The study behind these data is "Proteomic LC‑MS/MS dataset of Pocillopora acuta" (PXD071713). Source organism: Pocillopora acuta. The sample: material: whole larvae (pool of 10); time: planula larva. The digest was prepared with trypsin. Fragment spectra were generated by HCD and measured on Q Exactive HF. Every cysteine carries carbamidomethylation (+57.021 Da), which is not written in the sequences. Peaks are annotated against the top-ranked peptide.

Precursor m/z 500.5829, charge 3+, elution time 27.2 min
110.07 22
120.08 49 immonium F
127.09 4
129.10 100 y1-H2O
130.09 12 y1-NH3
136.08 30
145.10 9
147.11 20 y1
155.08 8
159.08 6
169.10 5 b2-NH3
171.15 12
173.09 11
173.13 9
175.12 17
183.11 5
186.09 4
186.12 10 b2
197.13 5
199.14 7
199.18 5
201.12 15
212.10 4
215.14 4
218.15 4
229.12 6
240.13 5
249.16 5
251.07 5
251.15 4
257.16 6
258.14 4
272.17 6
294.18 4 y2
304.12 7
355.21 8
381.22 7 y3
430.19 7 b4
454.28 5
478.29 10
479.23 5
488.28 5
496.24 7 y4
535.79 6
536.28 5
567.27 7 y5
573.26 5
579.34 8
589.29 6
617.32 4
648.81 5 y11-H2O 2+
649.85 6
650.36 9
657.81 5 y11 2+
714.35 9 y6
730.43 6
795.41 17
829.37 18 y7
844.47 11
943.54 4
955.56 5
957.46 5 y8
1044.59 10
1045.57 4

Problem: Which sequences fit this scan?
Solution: GKEDIKDFADSFK (0.99)

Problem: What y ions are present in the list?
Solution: y1, y2, y3, y4, y5, y6, y7, y8 and y11.

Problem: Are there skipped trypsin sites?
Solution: The number of missed sites is 2: after K2 and K6.